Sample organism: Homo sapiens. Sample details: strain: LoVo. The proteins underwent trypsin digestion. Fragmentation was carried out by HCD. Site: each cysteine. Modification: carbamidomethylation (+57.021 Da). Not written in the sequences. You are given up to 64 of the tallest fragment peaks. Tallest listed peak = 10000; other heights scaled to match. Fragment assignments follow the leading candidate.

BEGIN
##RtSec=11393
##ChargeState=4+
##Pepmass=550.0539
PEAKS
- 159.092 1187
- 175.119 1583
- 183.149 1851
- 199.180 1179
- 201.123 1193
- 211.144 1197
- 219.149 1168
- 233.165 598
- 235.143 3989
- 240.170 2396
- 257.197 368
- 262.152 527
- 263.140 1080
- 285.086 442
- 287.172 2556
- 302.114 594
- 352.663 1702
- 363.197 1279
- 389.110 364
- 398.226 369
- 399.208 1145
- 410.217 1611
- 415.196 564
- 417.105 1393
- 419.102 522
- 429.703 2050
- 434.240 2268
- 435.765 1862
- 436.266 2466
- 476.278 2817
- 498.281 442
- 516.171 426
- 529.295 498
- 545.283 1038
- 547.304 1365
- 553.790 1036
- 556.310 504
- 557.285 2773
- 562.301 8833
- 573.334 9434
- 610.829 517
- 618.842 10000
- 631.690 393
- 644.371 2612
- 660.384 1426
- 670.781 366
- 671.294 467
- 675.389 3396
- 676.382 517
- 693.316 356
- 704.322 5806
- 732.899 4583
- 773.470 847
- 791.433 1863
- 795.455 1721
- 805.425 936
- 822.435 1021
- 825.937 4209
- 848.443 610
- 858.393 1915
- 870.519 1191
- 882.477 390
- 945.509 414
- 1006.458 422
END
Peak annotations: y1 +R = 175.119; y2 +S = 262.152; y3 +H = 399.208; y4 +V = 498.281; y7 +PSL = 795.455; y7^2 = 398.226; y8^2 +R = 476.278; y10^2 +GD = 562.301; y11^2 +L = 618.842; y12^2 +I = 675.389; y13^2 +D = 732.899; y14^2 +W = 825.937; y15^2 +I = 882.477; b3 +[Carbamyl]-YVK = 434.240; b6 +IWD = 848.443; y10-NH3^2 = 553.790; b8-NH3^2 = 529.295; internal-IWD = 415.196; immonium W = 159.092
Candidate: [Carbamyl]-YVKIWDILGDRPSLVHSR (high, 99%)
Modified residues: carbamylation on the N-terminus
Error: +2.8 ppm
Intensity explained: 40%
Bonds covered: 12 of 17
Protein: Periodic tryptophan protein 1 homolog (PWP1, Q13610)
Species: Homo sapiens
Neutral mass: 2196.186 Da